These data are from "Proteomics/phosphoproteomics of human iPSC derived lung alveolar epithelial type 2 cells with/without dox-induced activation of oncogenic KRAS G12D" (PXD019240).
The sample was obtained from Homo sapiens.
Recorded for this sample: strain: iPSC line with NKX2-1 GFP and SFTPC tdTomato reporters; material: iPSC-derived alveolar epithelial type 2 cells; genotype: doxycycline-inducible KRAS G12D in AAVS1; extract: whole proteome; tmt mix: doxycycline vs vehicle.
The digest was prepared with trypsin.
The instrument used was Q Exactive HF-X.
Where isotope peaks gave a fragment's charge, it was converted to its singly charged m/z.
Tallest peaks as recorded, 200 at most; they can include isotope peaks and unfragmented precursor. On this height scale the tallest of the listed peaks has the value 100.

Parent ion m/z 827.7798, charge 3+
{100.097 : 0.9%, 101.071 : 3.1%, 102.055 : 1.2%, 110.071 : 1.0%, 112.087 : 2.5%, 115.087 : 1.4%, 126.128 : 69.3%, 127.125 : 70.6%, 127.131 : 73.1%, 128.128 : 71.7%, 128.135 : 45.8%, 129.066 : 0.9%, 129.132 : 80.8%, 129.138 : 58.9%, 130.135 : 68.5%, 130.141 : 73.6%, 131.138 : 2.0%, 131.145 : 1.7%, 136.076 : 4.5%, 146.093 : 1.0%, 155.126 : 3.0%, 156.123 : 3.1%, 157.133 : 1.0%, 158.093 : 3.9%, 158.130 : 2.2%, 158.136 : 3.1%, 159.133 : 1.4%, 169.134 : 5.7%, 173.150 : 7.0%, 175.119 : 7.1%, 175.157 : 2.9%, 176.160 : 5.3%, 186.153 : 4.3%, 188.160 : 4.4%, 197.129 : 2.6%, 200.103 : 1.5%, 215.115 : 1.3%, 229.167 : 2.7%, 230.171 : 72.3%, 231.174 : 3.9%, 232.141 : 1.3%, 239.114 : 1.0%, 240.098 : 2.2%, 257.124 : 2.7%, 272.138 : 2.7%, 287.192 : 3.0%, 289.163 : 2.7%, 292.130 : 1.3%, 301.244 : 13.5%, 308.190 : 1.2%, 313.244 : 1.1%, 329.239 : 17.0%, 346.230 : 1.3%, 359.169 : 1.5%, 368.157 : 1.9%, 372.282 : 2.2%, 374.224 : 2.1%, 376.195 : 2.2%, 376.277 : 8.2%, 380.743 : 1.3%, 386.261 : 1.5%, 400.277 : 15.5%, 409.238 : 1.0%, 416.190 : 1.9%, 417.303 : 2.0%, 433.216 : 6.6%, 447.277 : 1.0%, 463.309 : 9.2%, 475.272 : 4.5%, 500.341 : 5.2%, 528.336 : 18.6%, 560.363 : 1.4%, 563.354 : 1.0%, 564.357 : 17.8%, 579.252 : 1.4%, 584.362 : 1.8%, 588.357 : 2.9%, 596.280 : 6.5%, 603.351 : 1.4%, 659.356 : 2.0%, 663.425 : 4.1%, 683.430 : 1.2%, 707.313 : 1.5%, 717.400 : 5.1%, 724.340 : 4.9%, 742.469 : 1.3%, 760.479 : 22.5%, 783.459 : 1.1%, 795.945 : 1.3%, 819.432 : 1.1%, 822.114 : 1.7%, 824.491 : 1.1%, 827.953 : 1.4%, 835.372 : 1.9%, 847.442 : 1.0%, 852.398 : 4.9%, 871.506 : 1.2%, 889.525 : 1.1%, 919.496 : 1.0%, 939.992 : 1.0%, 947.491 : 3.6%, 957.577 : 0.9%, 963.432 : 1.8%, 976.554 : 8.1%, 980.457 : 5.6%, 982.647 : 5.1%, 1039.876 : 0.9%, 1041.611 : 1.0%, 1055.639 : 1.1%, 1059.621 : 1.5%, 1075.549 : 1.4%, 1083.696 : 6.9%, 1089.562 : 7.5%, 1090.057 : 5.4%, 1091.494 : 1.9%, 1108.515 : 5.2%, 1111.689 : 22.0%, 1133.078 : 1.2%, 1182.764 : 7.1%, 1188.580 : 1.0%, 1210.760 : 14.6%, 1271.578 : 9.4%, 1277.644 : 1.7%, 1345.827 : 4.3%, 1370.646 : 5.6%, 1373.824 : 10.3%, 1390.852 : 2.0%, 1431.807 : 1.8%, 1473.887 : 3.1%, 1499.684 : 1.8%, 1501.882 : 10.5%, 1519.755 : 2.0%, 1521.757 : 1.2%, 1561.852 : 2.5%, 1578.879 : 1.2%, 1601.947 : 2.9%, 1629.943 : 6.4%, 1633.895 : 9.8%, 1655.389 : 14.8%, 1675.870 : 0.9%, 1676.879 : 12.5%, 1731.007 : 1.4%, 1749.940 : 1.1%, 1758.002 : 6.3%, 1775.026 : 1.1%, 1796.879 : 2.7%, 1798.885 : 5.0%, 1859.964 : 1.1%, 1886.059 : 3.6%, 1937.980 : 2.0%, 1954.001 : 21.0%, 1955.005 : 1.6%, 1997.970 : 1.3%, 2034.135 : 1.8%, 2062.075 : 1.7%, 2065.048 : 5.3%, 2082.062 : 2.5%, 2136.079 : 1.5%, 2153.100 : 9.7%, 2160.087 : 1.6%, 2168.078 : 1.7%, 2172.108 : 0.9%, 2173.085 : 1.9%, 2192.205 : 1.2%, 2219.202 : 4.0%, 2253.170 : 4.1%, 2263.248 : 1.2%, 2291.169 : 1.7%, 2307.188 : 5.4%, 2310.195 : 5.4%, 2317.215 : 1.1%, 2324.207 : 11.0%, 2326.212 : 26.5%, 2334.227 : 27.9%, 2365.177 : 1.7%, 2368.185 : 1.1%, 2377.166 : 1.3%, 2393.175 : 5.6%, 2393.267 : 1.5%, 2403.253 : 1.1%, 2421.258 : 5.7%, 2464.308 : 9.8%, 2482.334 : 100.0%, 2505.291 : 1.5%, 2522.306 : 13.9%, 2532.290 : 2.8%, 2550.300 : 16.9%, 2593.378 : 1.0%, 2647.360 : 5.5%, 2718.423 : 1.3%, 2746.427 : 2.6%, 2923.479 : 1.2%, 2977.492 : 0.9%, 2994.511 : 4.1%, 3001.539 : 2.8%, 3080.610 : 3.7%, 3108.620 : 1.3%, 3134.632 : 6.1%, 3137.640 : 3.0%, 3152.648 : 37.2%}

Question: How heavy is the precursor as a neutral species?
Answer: That works out to 2480.318 Da: (m/z − 1.00728) × 3.

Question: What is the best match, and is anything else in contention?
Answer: (tmt)-VAQPK(tmt)EVYQQQQYGSGGR
Est. probability: 99%
Runners-up: n/a

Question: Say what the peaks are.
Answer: imm Q at 101.071, imm E at 102.055, imm R-NH3 at 112.087, tag reporter at 126.128, tag reporter at 127.125, tag reporter at 127.131, tag reporter at 128.128, tag reporter at 128.135, tag reporter at 129.132, tag reporter at 129.138, tag reporter at 130.135, tag reporter at 130.141, tag reporter at 131.138, tag reporter at 131.145, imm Y at 136.076, y1-NH3 at 158.093, y1 at 175.119, y2-NH3 at 215.115, tag ion at 230.171, tag ion isotope at 231.174, y2 at 232.141, y3-NH3 at 272.138, y3 at 289.163, a1 at 301.244, b1 at 329.239, y4-NH3 at 359.169, a2 at 372.282, y4 at 376.195, b2 at 400.277, y5-NH3 at 416.190, y5 at 433.216, a3 at 500.341, b3 at 528.336, y6-NH3 at 579.252, int(PK(tmt)E) at 584.362, y6 at 596.280, int(PK(tmt)EV) at 683.430, y7-NH3 at 707.313, y7 at 724.340, prec-NH3+++ at 822.114, y8-NH3 at 835.372, y8 at 852.398, y9-NH3 at 963.432, y9 at 980.457, b5 at 982.647, a6 at 1083.696, y10-NH3 at 1091.494, y10 at 1108.515, b6 at 1111.689, a7 at 1182.764, b7 at 1210.760, y11 at 1271.578, a8 at 1345.827, y12 at 1370.646, b8 at 1373.824, a9 at 1473.887, y13 at 1499.684, b9 at 1501.882, a10 at 1601.947, b10 at 1629.943, b11 at 1758.002, b12 at 1886.059, y15 at 1954.001, y15 isotope at 1955.005, y16-NH3 at 2065.048, y16 at 2082.062, y17-NH3 at 2136.079, y17 at 2153.100

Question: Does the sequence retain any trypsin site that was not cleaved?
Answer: The missed-cleavage count is 1, with no cut after K5.